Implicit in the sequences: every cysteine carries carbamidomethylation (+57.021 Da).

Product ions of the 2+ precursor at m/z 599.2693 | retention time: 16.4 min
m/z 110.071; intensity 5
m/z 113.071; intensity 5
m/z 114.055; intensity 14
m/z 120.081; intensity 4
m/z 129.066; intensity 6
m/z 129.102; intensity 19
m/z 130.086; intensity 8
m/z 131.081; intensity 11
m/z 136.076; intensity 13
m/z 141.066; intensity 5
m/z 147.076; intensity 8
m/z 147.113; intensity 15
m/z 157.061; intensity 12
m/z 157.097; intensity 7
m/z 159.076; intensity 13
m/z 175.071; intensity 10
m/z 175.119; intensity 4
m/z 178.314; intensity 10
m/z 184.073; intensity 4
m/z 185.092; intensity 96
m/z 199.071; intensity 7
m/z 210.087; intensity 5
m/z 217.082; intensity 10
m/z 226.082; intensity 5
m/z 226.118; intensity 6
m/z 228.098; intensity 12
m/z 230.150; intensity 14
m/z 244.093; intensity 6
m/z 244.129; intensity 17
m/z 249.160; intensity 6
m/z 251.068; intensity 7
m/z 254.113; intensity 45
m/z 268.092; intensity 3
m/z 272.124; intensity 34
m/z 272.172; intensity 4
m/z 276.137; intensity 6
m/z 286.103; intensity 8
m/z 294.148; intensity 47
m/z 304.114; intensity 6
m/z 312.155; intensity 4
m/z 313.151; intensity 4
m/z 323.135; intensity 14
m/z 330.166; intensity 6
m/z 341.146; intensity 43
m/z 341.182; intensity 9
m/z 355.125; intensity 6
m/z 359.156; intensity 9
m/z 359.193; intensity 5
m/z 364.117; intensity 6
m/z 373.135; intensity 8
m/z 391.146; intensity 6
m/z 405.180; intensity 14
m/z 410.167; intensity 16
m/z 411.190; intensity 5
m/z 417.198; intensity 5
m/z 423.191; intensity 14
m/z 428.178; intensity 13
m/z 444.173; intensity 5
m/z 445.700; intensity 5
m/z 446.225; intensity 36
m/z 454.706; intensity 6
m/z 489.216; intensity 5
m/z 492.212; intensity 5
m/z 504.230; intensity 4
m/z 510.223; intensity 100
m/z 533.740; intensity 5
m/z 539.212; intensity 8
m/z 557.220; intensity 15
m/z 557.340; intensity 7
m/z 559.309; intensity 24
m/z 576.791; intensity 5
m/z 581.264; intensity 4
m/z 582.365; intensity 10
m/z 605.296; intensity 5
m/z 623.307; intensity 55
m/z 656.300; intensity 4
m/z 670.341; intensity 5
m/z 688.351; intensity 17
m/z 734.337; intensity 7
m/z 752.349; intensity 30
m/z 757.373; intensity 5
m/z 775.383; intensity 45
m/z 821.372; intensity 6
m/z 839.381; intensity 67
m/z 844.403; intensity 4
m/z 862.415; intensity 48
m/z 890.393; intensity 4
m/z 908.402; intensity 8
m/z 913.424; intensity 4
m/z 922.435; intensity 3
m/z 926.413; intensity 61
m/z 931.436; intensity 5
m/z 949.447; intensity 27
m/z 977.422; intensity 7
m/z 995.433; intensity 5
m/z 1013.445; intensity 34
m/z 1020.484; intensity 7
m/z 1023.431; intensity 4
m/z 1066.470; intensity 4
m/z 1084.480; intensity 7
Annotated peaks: {"b_1+": 114.055, "y_1-H2O+": 129.102, "y_1-NH3+": 130.086, "internal AS-CO": 131.081, "internal AS-H2O": 141.066, "internal SS-CO": 147.076, "y_1+": 147.113, "internal SS-H2O": 157.061, "a_2+": 157.097, "internal AS": 159.076, "internal SS": 175.071, "b_2+": 185.092, "internal SE-H2O": 199.071, "internal SE": 217.082, "y_2-CH4SO+": 230.150, "a_3+": 244.129, "b_3-H2O+": 254.113, "b_3+": 272.124, "y_2-H2O+": 276.137, "internal SSE-H2O": 286.103, "y_2+": 294.148, "internal SSE": 304.114, "y_5++": 312.155, "internal SEI": 330.166, "b_4-H2O+": 341.146, "b_4+": 359.156, "y_3-CH4SO+": 359.193, "internal SEM(+15.99)": 364.117, "internal SSSE": 391.146, "y_3-H2O+": 405.180, "y_7-H2O++": 411.190, "internal SSEI": 417.198, "y_3+": 423.191, "b_5-H2O+": 428.178, "y_4-CH4SO+": 446.225, "y_8-H2O++": 454.706, "y_4-H2O+": 492.212, "y_4+": 510.223, "y_10-H2O++": 533.740, "b_6-H2O+": 557.220, "y_5-CH4SO+": 559.309, "y_5-H2O+": 605.296, "y_5+": 623.307, "y_6-CH4SO+": 688.351, "y_6-H2O+": 734.337, "y_6+": 752.349, "y_7-CH4SO+": 775.383, "y_7-H2O+": 821.372, "y_7+": 839.381, "y_8-CH4SO+": 862.415, "y_8-H2O+": 908.402, "y_8+": 926.413, "y_9-CH4SO+": 949.447, "y_9-H2O+": 995.433, "y_9+": 1013.445, "y_10-CH4SO+": 1020.484, "y_10-H2O+": 1066.470, "y_10+": 1084.480}
Proposed sequence: (+42.01)-AASSSEISEM(+15.99)K [99%]
Backbone bonds with an ion: 10 of 10
Protein: Proline-rich transmembrane protein 2 (PRRT2, Q7Z6L0)
Species: Homo sapiens
Neutral mass: 1196.524 Da

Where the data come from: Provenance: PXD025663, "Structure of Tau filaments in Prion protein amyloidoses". The sample was sourced from Homo sapiens. The sample: material: frontal cortex; clinical group: Alzheimer disease; extract: sarkosyl-insoluble Tau fraction. Digestion of the proteins employed trypsin. Instrument used: Orbitrap Fusion Lumos. Fragmentation used: HCD.